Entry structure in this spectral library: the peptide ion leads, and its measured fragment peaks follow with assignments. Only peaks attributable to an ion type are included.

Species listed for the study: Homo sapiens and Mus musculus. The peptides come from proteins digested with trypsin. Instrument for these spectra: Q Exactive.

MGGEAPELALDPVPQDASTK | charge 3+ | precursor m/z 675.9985
147.112	70	y(1)
244.091	49	int. GGE
315.130	95	int. QDA
340.186	108	int. PEL
341.145	57	int. PQD
373.686	331	y(7)++
411.221	71	int. APEL
412.180	64	int. PQDA
446.171	76	b(5)
521.254	72	y(5)
639.330	150	int. PELALD
672.264	165	b(7)
746.366	999	y(7)
785.346	179	b(8)
845.437	55	y(8)
856.383	163	b(9)
942.483	311	y(9)
1057.515	124	y(10)
1084.486	97	b(11)
Match probability: 0.99

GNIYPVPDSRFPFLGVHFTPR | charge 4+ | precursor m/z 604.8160
172.071	360	b(2)
175.119	51	y(1)
257.160	102	a(3)
285.155	208	b(3)
329.177	65	y(5)++
520.288	73	y(4)
520.951	91	y(13)+++
521.286	96	y(13)+++ iso1
591.644	262	y(15)+++
657.020	46	y(17)+++
657.357	167	y(5)
780.925	404	y(13)++
813.434	53	y(7)
878.457	52	y(15)-NH3++
878.956	69	y(15)-NH3++ iso1
886.964	777	y(15)++
887.464	999	y(15)++ iso1
936.506	99	y(16)++
985.029	51	y(17)++
985.531	83	y(17)++ iso1
Match probability: 0.90

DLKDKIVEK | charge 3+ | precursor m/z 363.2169
84.045	77	immonium E-H2O
84.081	686	immonium K-NH3
86.097	999	immonium L/I
88.040	179	a(1)
101.107	53	immonium K
102.055	138	immonium E
129.102	851	y(1)-H2O
130.086	262	y(1)-NH3
147.112	475	y(1)
201.123	555	a(2)
229.117	87	b(2)
244.130	63	int. KD
244.657	46	y(4)++
258.144	224	y(2)-H2O
276.154	199	y(2)
308.703	34	y(5)++
324.873	232	y(8)+++
348.206	49	b(6)-H2O++
357.212	124	b(3)
366.218	52	y(6)++
372.223	69	int. KDK
375.222	303	y(3)
421.262	36	y(7)-H2O++
421.753	104	y(7)-NH3++
430.265	221	y(7)++
472.239	92	b(4)
488.305	76	y(4)
600.332	55	b(5)
713.417	38	b(6)
731.426	70	y(6)
Match probability: 0.99